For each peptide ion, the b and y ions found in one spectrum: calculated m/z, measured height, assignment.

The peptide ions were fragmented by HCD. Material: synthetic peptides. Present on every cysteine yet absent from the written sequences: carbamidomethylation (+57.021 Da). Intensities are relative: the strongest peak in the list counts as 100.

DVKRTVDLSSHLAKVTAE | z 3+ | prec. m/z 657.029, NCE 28
148.0604	89	y1
219.0975	67	y2
320.1452	22	y3
407.7245	11	b7++
434.7480	56	y8++
478.2640	22	y9++
521.7800	11	y10++
547.3086	11	y5
551.2986	22	b10++
578.3220	100	y11++
618.3457	56	y6
619.8280	78	b11++
676.3701	67	b12++
711.8886	33	b13++
731.4298	33	y7
775.9361	33	b14++
814.4418	56	b7
825.4703	33	b15++
875.9941	22	b16++
911.5127	11	b17++
1101.5898	11	b10

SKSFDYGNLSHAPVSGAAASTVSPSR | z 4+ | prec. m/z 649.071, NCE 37
175.1190	14	y1
180.1055	4	y3++
216.1343	22	b2
223.6215	1	y4++
262.1510	3	y2
273.1557	1	y5++
303.1663	6	b3
359.2037	30	y3
436.5387	1	b12+++
446.2358	100	y4
450.2347	2	b4
545.3042	66	y5
565.2617	9	b5
618.7858	9	b11++
646.3519	39	y6
654.3044	29	b12++
679.3572	1	y15++
702.8307	7	b13++
728.3250	2	b6
733.3839	54	y7
752.3650	11	b14++
795.8810	3	b15++
804.4210	19	y8
824.3917	23	b16++
859.9103	26	b17++
875.4581	5	y9
895.4288	10	b18++
899.3893	3	b8
930.9474	2	b19++
1012.4734	2	b9
1072.5220	2	y22++
1099.5055	3	b10
1236.5643	3	b11
1307.6014	12	b12
1503.7227	2	b14

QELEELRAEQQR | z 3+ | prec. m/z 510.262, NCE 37
175.1190	22	y1
258.1085	4	b2
303.1775	5	y2
371.1925	1	b3
394.2121	10	y6++
431.2361	15	y3
450.7541	75	y7++
485.2536	2	b8++
515.2755	61	y8++
549.7749	1	b9++
560.2787	11	y4
579.7968	100	y9++
631.3158	28	y5
636.3387	94	y10++
677.8335	2	b11++
700.8600	19	y11++
969.5000	2	b8
1098.5426	2	b9

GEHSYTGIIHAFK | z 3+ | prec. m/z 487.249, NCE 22
147.1128	16	y1
187.0713	16	b2
251.6423	37	y4++
294.1812	14	y2
308.1843	63	y5++
324.1302	36	b3
338.1403	5	b6++
364.7263	14	y6++
365.2183	37	y3
366.6510	5	b7++
393.2371	21	y7++
411.1623	11	b4
423.1931	25	b8++
443.7609	16	y8++
479.7351	5	b9++
502.2773	96	y4
525.2925	16	y9++
548.2645	34	b10++
568.8086	68	y10++
574.2256	5	b5
583.7831	32	b11++
615.3613	100	y5
637.3380	70	y11++
657.3173	41	b12++
675.2733	11	b6
728.4454	11	y6
732.2947	64	b7
785.4669	25	y7
845.3788	68	b8
886.5145	7	y8
958.4629	16	b9

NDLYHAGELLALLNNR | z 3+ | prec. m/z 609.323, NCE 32
175.1190	13	y1
230.0771	11	b2
258.6481	1	y4++
289.1619	7	y2
315.1901	5	y5++
343.1612	10	b3
350.7086	2	y6++
386.1747	8	b7++
403.2048	52	y3
450.6960	11	b8++
507.2380	17	b9++
516.2889	100	y4
563.7800	9	b10++
599.2986	6	b11++
629.3729	86	y5
643.2834	6	b5
660.8727	4	y12++
700.4100	100	y6
714.3206	10	b6
742.4044	3	y13++
771.3420	4	b7
798.9465	2	y14++
813.4941	18	y7
900.3846	54	b8
1013.4687	76	b9
1055.6207	3	y9
1112.6422	3	y10
1126.5527	17	b10
1183.6793	3	y11
1197.5898	25	b11
1310.6740	4	b12

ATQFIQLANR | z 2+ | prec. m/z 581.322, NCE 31
173.0921	21	b2
175.1190	68	y1
289.1619	15	y2
301.1506	28	b3
357.7165	8	y6++
360.1990	37	y3
448.2191	24	b4
473.2831	33	y4
601.3416	95	y5
714.4257	86	y6
861.4941	100	y7
989.5527	24	y8

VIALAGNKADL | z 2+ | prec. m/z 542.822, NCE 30
132.1019	34	y1
213.1598	95	b2
247.1288	13	y2
284.1969	90	b3
397.2809	9	b4
401.2269	5	y8++
446.2609	11	y4
468.3181	4	b5
560.3038	6	y5
617.3253	50	y6
688.3624	80	y7
801.4465	34	y8
838.5145	6	b9
872.4836	100	y9
953.5414	7	b10
985.5677	6	y10

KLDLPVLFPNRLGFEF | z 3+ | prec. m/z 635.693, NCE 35
166.0863	100	y1
242.1863	4	b2
284.1787	8	b5++
295.1288	6	y2
333.7129	2	b6++
357.2133	10	b3
390.2549	2	b7++
470.2973	30	b4
490.2534	44	y8++
563.7877	6	y9++
567.3501	8	b5
647.3875	2	b11++
666.4185	54	b6
732.4403	2	b13++
768.4039	2	y6
779.5026	55	b7
805.9745	3	b14++
832.4457	5	y14++
870.4958	5	b15++
882.4468	7	y7
926.5710	7	b8
979.4996	76	y8
1126.5680	2	y9

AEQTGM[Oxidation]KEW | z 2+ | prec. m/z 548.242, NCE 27
201.0870	86	b2
205.0972	73	y1
329.1456	32	b3
334.1397	4	y2
384.1733	3	y6++
430.1932	31	b4
446.1975	16	b8++
448.2025	43	y7++
462.2347	25	y3
512.7239	9	y8++
609.2701	9	y4
634.2501	10	b6
666.2916	71	y5
762.3451	8	b7
767.3392	100	y6
891.3876	79	b8
895.3978	40	y7